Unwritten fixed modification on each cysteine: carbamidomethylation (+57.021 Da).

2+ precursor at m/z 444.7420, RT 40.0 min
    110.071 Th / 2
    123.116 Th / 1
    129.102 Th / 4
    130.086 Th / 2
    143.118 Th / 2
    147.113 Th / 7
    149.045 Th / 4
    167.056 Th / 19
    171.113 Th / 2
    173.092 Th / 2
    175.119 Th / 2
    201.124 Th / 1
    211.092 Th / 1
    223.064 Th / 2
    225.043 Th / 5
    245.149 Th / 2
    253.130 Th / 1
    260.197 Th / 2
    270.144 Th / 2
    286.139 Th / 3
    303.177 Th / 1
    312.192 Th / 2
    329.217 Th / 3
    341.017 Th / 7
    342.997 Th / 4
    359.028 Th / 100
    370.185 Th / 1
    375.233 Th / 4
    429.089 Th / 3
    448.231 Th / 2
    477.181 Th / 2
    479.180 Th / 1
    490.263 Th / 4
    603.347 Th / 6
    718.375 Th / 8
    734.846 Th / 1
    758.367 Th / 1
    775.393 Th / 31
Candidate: IGDLDLSR
Confidence: 99%
Calculated mass: 887.4712 Da | Precursor error: -2.0 ppm | Explained intensity: 25% | Bonds covered: 6 of 7 | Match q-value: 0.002 | Organism: Apis mellifera
Peak assignments:
| m/z | ion |
|---|---|
| 175.119 | y1 |
| 375.233 | y3 |
| 490.263 | y4 |
| 603.347 | y5 |
| 718.375 | y6 |
| 775.393 | y7 |
| 171.113 | b2 |
| 286.139 | b3 |
| 758.367 | y7-17 |
| 143.118 | a2 |

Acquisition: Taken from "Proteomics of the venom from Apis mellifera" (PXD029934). Derived from Apis mellifera. Proteo-transcriptomic and comparative genomic study of the origin of bee venom genes across hymenopteran genomes. This dataset holds a single shotgun proteomics run of crude honeybee venom used to validate transcriptome-predicted venom proteins. Crude venom squeezed from glands and reservoirs into water; reduced, alkylated, trypsin-digested, desalted on C18; nano-LC on Acclaim PepMap C18 (123 min gradient) with Q Exactive HF-X, label-free data-dependent acquisition. Proteolysis: trypsin. For these measurements the instrument was Q Exactive HF-X.